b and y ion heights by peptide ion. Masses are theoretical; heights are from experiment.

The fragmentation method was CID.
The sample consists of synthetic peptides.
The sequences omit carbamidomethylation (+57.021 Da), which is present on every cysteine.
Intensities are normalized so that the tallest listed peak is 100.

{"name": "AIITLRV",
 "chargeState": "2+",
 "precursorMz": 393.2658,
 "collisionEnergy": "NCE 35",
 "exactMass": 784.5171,
 "ions": {"185.128": [35, "b2"], "274.187": [3, "y2"], "298.213": [16, "b3"], "301.205": [19, "y5++"], "334.726": [13, "b6++"], "387.271": [8, "y3"], "399.260": [4, "b4"], "488.319": [38, "y4"], "512.344": [1, "b5"], "601.403": [100, "y5"], "668.445": [9, "b6"]}}

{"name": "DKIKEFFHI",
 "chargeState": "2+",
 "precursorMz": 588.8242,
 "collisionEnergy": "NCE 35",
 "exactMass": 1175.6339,
 "ions": {"244.129": [9, "b2"], "269.161": [10, "y2"], "357.213": [16, "b3"], "410.721": [1, "y6++"], "416.229": [5, "y3"], "467.263": [4, "y7++"], "485.308": [4, "b4"], "523.277": [100, "b8++"], "531.311": [50, "y8++"], "563.298": [11, "y4"], "614.351": [4, "b5"], "692.340": [17, "y5"], "761.419": [6, "b6"], "820.435": [39, "y6"], "908.488": [12, "b7"], "933.519": [27, "y7"], "1045.547": [2, "b8"]}}

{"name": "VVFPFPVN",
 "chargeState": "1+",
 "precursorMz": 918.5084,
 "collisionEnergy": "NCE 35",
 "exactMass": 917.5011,
 "ions": {"329.182": [23, "y3"], "443.265": [2, "b4"], "573.303": [100, "y5"], "590.334": [13, "b5"], "687.386": [4, "b6"], "720.372": [49, "y6"], "786.455": [38, "b7"], "819.440": [2, "y7"]}}

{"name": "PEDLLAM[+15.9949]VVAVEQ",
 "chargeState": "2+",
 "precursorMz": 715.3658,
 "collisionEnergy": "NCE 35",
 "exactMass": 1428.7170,
 "ions": {"276.119": [27, "y2"], "342.130": [3, "b3"], "375.187": [10, "y3"], "446.225": [38, "y4"], "455.214": [3, "b4"], "545.293": [29, "y5"], "568.298": [15, "b5"], "639.335": [13, "b6"], "644.361": [23, "y6"], "786.370": [23, "b7"], "791.397": [13, "y7"], "862.434": [14, "y8"], "885.439": [30, "b8"], "975.518": [4, "y9"], "984.507": [64, "b9"], "1055.544": [22, "b10"], "1154.613": [100, "b11"], "1283.655": [23, "b12"]}}

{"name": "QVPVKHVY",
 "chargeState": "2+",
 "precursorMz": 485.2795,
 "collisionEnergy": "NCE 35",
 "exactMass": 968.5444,
 "ions": {"182.081": [13, "y1"], "228.134": [23, "b2"], "281.150": [10, "y2"], "325.187": [2, "b3"], "371.716": [28, "y6++"], "394.742": [17, "b7++"], "418.208": [6, "y3"], "546.303": [2, "y4"], "689.409": [2, "b6"], "742.425": [100, "y6"], "788.478": [2, "b7"]}}

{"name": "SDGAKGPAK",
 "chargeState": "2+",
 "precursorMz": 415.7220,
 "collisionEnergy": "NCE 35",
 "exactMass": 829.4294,
 "ions": {"147.113": [10, "y1"], "186.616": [3, "y4++"], "203.066": [10, "b2"], "218.150": [3, "y2"], "260.088": [11, "b3"], "286.182": [6, "y6++"], "315.203": [100, "y3"], "331.125": [8, "b4"], "342.669": [11, "b8++"], "372.224": [53, "y4"], "459.220": [8, "b5"], "500.319": [37, "y5"], "516.241": [10, "b6"], "571.356": [2, "y6"], "628.378": [32, "y7"], "684.331": [34, "b8"], "743.405": [6, "y8"]}}

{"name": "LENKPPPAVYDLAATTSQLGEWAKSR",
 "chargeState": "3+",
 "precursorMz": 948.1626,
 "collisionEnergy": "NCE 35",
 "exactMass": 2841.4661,
 "ions": {"357.177": [1, "b3"], "485.272": [2, "b4"], "582.325": [1, "b5"], "647.362": [2, "y5"], "740.396": [2, "b14++"], "833.426": [4, "y7"], "847.467": [2, "b8"], "867.444": [6, "y16++"], "1074.569": [1, "y9"], "1082.555": [3, "y20++"], "1131.082": [11, "y21++"], "1161.601": [2, "y10"], "1179.608": [100, "y22++"], "1243.656": [1, "y23++"], "1262.649": [1, "y11"]}}

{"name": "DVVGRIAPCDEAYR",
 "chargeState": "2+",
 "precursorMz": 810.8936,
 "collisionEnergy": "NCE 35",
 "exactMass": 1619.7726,
 "ions": {"338.182": [1, "y2"], "409.219": [16, "y3"], "527.294": [11, "b5"], "538.262": [64, "y4"], "625.801": [2, "y10++"], "640.378": [4, "b6"], "653.289": [3, "y5"], "654.312": [2, "y11++"], "703.846": [4, "y12++"], "711.415": [19, "b7"], "753.380": [100, "y13++"], "910.372": [30, "y7"], "968.498": [12, "b9"], "981.409": [21, "y8"], "1083.525": [67, "b10"], "1094.494": [18, "y9"], "1212.568": [14, "b11"], "1283.605": [6, "b12"], "1446.668": [7, "b13"]}}

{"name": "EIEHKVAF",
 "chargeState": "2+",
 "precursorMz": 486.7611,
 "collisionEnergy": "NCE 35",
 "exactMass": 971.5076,
 "ions": {"166.086": [66, "y1"], "237.123": [46, "y2"], "243.134": [25, "b2"], "255.121": [5, "b4++"], "301.176": [32, "y5++"], "319.169": [3, "b5++"], "336.192": [8, "y3"], "365.698": [41, "y6++"], "368.703": [5, "b6++"], "372.177": [17, "b3"], "404.222": [100, "b7++"], "422.240": [34, "y7++"], "464.287": [73, "y4"], "509.235": [10, "b4"], "601.346": [56, "y5"], "637.330": [10, "b5"], "730.388": [63, "y6"], "736.399": [36, "b6"], "807.436": [39, "b7"], "843.472": [2, "y7"]}}

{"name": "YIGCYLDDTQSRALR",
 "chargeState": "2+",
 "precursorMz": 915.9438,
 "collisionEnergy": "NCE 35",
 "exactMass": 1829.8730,
 "ions": {"277.155": [2, "b2"], "334.176": [2, "b3"], "359.240": [7, "y3"], "416.243": [14, "y7++"], "473.757": [19, "y8++"], "494.207": [8, "b4"], "515.341": [2, "y4"], "531.270": [3, "y9++"], "587.812": [2, "y10++"], "602.373": [3, "y5"], "657.270": [9, "b5"], "669.344": [6, "y11++"], "730.432": [3, "y6"], "749.359": [6, "y12++"], "770.354": [10, "b6"], "772.346": [14, "b13++"], "777.870": [18, "y13++"], "831.480": [100, "y7"], "834.412": [6, "y14++"], "885.381": [38, "b7"], "946.506": [58, "y8"], "1000.408": [25, "b8"], "1061.533": [4, "y9"], "1174.617": [2, "y10"], "1472.647": [6, "b12"], "1543.685": [2, "b13"], "1656.769": [12, "b14"]}}

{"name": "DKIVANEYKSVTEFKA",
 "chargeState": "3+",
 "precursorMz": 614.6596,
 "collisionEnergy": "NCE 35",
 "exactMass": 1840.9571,
 "ions": {"218.150": [1, "y2"], "228.644": [2, "b4++"], "244.129": [8, "b2"], "321.184": [1, "b6++"], "357.213": [11, "b3"], "365.218": [14, "y3"], "455.256": [3, "y8++"], "456.282": [8, "b4"], "494.261": [2, "y4"], "527.319": [5, "b5"], "531.285": [1, "b9++"], "536.787": [20, "y9++"], "574.801": [2, "b10++"], "595.309": [11, "y5"], "601.309": [2, "y10++"], "624.335": [3, "b11++"], "658.330": [5, "y11++"], "674.859": [1, "b12++"], "694.377": [24, "y6"], "739.380": [15, "b13++"], "743.383": [75, "y13++"], "770.404": [7, "b7"], "781.409": [13, "y7"], "799.925": [100, "y14++"], "812.914": [16, "b14++"], "876.962": [4, "b15++"], "909.504": [2, "y8"], "933.468": [5, "b8"], "1061.563": [2, "b9"]}}

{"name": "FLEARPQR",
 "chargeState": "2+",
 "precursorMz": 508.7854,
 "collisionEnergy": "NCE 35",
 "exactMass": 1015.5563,
 "ions": {"175.119": [16, "y1"], "261.160": [44, "b2"], "278.669": [11, "y4++"], "303.178": [2, "y2"], "314.188": [100, "y5++"], "378.709": [9, "y6++"], "390.202": [10, "b3"], "400.230": [3, "y3"], "421.730": [1, "b7++"], "435.251": [7, "y7++"], "461.239": [4, "b4"], "556.331": [10, "y4"], "617.341": [5, "b5"], "627.369": [4, "y5"], "714.393": [2, "b6"], "756.411": [4, "y6"], "842.452": [14, "b7"]}}

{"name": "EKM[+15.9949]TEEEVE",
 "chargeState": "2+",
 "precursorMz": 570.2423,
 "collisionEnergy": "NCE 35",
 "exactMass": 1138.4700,
 "ions": {"247.129": [28, "y2"], "258.145": [3, "b2"], "376.171": [10, "y3"], "382.660": [3, "b6++"], "405.180": [3, "b3"], "447.181": [8, "b7++"], "496.716": [100, "b8++"], "505.214": [40, "y4"], "506.228": [23, "b4"], "634.257": [6, "y5"], "635.271": [26, "b5"], "735.304": [18, "y6"], "764.313": [9, "b6"], "882.340": [8, "y7"], "893.356": [23, "b7"], "992.424": [71, "b8"]}}

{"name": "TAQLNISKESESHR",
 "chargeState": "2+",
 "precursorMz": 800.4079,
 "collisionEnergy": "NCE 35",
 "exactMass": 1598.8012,
 "ions": {"301.151": [7, "b3"], "312.178": [3, "y2"], "399.210": [21, "y3"], "414.235": [5, "b4"], "493.269": [2, "b9++"], "528.253": [14, "y4"], "536.773": [2, "y9++"], "593.794": [10, "y10++"], "615.284": [39, "y5"], "641.362": [18, "b6"], "650.336": [18, "y11++"], "714.365": [25, "y12++"], "728.394": [6, "b7"], "744.327": [39, "y6"], "749.884": [9, "y13++"], "856.489": [2, "b8"], "872.422": [24, "y7"], "959.454": [100, "y8"], "985.531": [13, "b9"], "1072.563": [32, "b10"], "1186.581": [41, "y10"], "1201.606": [10, "b11"], "1288.638": [1, "b12"], "1299.665": [14, "y11"], "1425.697": [11, "b13"]}}